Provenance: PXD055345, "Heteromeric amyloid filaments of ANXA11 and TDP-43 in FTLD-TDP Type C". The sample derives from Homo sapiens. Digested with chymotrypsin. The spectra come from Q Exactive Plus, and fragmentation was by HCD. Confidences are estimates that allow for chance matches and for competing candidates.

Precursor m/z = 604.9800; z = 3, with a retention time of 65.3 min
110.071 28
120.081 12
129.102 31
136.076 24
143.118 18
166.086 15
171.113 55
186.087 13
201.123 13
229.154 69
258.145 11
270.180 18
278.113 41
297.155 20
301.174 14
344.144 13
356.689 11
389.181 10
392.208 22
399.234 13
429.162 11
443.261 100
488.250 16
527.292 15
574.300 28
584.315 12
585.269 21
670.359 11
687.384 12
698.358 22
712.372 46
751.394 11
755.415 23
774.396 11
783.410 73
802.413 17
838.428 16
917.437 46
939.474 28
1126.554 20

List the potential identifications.
- RLEQGQAIDDLMPAQK | almost certain

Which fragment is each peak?
  443.261 y4
  574.300 y5
  687.384 y6
  802.413 y7
  917.437 y8
  399.234 b3
  527.292 b4
  584.315 b5
  712.372 b6
  356.689 b6(2+)
  783.410 b7
  392.208 b7(2+)
  1126.554 b10
  129.102 y1-H2O
  258.145 y2-NH3
  670.359 y6-NH3
  755.415 a7
  186.087 int. QG
  297.155 int. PAQ
  344.144 int. IDD